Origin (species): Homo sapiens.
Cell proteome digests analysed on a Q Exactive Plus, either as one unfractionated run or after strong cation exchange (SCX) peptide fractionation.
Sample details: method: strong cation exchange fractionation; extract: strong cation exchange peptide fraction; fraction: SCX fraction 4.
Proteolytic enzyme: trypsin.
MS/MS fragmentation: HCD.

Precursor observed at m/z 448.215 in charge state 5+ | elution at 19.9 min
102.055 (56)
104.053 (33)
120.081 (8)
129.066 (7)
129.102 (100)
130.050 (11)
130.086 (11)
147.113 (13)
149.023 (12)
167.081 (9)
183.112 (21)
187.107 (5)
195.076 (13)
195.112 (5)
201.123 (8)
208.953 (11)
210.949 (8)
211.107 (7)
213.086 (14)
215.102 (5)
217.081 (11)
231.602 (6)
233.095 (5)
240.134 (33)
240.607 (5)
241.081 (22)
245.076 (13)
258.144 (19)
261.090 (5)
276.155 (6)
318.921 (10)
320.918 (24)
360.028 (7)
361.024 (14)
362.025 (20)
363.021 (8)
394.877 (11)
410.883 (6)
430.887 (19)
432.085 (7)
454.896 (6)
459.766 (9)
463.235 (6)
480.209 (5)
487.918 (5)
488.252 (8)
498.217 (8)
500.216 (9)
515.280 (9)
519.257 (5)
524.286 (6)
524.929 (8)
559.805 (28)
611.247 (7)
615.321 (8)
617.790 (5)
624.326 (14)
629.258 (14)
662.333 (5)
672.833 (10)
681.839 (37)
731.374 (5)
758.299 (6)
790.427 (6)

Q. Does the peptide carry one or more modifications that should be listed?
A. No, none to report.

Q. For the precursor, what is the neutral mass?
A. It comes to 2236.039 Da, via (m/z − 1.00728) × 5.

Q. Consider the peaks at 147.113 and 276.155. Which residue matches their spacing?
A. The peaks are 129.042 apart, matching glutamate (E) with residue mass 129.043.

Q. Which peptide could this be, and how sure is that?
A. EEEKMEVDEAEKKEEKEK
Posterior probability: 99%

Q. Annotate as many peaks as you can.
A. 102.055 is a1 | 104.053 is immonium M | 129.102 is y1-H2O | 130.086 is y1-NH3 | 147.113 is y1 | 187.107 is internal-VD-CO | 215.102 is internal-VD | 217.081 is internal-DE-CO | 233.095 is internal-ME-CO | 241.081 is b2-H2O | 245.076 is internal-DE | 258.144 is y2-H2O | 261.090 is internal-ME | 276.155 is y2 | 454.896 is y11+++ | 459.766 is y7++ | 487.918 is y12+++ | 488.252 is internal-KMEV | 498.217 is b4-H2O | 515.280 is y4-H2O | 524.286 is y8++ | 559.805 is y9++ | 615.321 is y10-H2O++ | 624.326 is y10++ | 629.258 is b5-H2O | 662.333 is y5 | 672.833 is y11-H2O++ | 681.839 is y11++ | 731.374 is y12++ | 758.299 is b6-H2O | 790.427 is y6

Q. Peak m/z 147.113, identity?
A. m/z 147.113 is identified as y1, representing the last residue (K), charge 1+.